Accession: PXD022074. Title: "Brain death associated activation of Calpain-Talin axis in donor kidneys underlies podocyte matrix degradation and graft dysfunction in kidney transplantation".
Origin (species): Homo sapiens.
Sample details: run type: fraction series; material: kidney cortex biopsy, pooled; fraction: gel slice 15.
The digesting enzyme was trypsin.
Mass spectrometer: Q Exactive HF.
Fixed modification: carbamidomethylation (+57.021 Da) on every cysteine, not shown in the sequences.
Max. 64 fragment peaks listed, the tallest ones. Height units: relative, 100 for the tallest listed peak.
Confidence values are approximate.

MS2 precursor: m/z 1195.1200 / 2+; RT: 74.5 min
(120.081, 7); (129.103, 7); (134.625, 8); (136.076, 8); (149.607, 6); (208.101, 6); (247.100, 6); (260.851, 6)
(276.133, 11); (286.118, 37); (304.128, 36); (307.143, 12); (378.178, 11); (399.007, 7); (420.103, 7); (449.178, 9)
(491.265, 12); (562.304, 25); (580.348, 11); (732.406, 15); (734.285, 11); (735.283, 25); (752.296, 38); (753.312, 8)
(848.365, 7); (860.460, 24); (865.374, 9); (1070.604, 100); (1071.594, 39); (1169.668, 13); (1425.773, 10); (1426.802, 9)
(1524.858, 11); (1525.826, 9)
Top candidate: (+42.01)-NFYGGNGIVGAQVPLGAGIALACK (85%)
PTMs: acetylation on the N-terminus | Elemental formula: C107H169N29O31S | Monoisotopic mass: 2388.2260 Da | Share of listed intensity explained: 78% | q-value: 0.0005 | Protein's organism: Homo sapiens | Observed mass: 2388.225 Da | Order taken from the database: N1-F2, Y3-G7, G10-Q12, P14-L15, G16-A17, G18-I19, C23-K24
Fragment matches:
(120.081, 7) immonium F; (129.103, 7) y1-H2O; (134.625, 8) unknown; (136.076, 8) immonium Y; (149.607, 6) unknown; (208.101, 6) unknown; (247.100, 6) unknown; (260.851, 6) unknown
(276.133, 11) a2; (286.118, 37) b2-H2O; (304.128, 36) b2; (307.143, 12) y2; (378.178, 11) y3; (399.007, 7) unknown; (420.103, 7) unknown; (449.178, 9) b3-H2O
(491.265, 12) y4; (562.304, 25) y5; (580.348, 11) unknown; (732.406, 15) y7; (734.285, 11) b7-H2O; (735.283, 25) b7-NH3; (752.296, 38) b7; (753.312, 8) unknown
(848.365, 7) b8-NH3; (860.460, 24) y9; (865.374, 9) b8; (1070.604, 100) y11; (1071.594, 39) unknown; (1169.668, 13) y12; (1425.773, 10) y15; (1426.802, 9) unknown
(1524.858, 11) y16; (1525.826, 9) unknown